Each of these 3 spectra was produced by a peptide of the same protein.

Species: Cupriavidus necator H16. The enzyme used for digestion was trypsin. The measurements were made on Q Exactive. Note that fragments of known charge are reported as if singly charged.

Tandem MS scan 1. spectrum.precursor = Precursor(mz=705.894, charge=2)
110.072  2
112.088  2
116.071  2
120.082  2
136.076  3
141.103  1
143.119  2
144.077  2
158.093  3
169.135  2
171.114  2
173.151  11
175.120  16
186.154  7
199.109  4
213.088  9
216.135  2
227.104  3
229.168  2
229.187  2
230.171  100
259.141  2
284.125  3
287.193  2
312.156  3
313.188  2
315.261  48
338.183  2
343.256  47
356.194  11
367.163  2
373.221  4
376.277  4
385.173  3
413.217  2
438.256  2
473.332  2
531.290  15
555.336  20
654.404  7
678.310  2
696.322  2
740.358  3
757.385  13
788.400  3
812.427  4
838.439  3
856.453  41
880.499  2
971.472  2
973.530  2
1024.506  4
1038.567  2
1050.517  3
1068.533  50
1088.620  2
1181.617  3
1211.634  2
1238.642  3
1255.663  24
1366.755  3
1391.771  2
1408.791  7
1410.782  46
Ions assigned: 112.088 [imm R-NH3] | 158.093 [y1-NH3+] | 171.114 [internal TP-CO] | 175.120 [y1+] | 199.109 [internal TP] | 213.088 [internal PD] | 227.104 [internal PE] | 230.171 [tag ion] | 259.141 [y2-NH3+] | 284.125 [internal PEG] | 312.156 [internal PDV] | 315.261 [a1+] | 343.256 [b1+] | 356.194 [y3-NH3+] | 373.221 [y3+] | 385.173 [internal PEGT] | 531.290 [y5+] | 555.336 [b3+] | 654.404 [b4+] | 740.358 [y7-NH3+] | 757.385 [y7+] | 838.439 [y8-H2O+] | 856.453 [y8+] | 880.499 [b6+] | 1038.567 [b8+] | 1050.517 [y10-H2O+] | 1068.533 [y10+] | 1410.782 [precursor+]
Shortlist:
#1 [TMT6plex]-IPDVPEGTPTR | high

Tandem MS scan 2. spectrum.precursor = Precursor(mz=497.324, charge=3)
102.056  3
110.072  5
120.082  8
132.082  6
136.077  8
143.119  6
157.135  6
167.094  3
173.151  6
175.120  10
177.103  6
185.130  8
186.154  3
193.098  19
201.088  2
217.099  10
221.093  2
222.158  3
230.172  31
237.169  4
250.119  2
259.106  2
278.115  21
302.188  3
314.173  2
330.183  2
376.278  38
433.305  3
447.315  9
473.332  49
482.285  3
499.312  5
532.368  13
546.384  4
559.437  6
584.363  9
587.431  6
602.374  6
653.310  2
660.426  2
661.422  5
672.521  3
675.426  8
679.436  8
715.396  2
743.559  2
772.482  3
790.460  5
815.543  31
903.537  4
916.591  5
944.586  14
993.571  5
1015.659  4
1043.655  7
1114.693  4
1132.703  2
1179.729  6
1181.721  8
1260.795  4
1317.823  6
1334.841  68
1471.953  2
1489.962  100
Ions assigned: 102.056 [imm E] | 230.172 [tag ion] | 376.278 [y1+] | 447.315 [y2+] | 546.384 [y3+] | 559.437 [a1+] | 587.431 [b1+] | 672.521 [a2+] | 675.426 [y4+] | 790.460 [y5+] | 815.543 [b3+] | 903.537 [y6+] | 916.591 [a4+] | 944.586 [b4+] | 1015.659 [a5+] | 1043.655 [b5+] | 1114.693 [b6+] | 1489.962 [precursor+]
Shortlist:
#1 [TMT6plex]-K[TMT6plex]LDEVAK[TMT6plex] | high

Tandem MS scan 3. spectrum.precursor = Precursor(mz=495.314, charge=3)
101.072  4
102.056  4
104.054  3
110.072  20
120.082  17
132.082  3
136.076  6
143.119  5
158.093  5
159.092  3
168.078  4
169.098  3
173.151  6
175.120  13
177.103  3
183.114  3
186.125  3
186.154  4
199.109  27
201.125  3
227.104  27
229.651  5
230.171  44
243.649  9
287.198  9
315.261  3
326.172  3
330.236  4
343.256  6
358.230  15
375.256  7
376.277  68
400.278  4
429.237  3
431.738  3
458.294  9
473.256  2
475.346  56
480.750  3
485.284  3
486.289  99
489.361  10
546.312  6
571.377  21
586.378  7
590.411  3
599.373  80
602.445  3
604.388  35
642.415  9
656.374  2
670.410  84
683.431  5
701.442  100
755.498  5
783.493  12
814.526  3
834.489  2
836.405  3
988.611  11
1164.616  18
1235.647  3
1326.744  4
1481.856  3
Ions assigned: 101.072 [imm Q] | 102.056 [imm E] | 199.109 [internal PE-CO] | 227.104 [internal PE] | 230.171 [tag ion] | 326.172 [internal PEV] | 330.236 [a2+] | 358.230 [b2+] | 376.277 [y1+] | 458.294 [a3+] | 475.346 [y2+] | 486.289 [b3+] | 571.377 [a4+] | 586.378 [y3-H2O+] | 599.373 [b4+] | 604.388 [y3+] | 642.415 [a5+] | 670.410 [b5+] | 683.431 [y4-H2O+] | 701.442 [y4+] | 755.498 [a6+] | 783.493 [b6+] | 814.526 [y5+]
Shortlist:
#1 [TMT6plex]-GAQIALPEVK[TMT6plex] | high

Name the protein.
3-hydroxyacyl-CoA dehydrogenase (H16_A1526, Q0KBG3).

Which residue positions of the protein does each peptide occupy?
GAQIALPEVK (118-127), IPDVPEGTPTR (280-290), KLDEVAK (392-398).

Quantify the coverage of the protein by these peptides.
28 out of 693 residues (4%).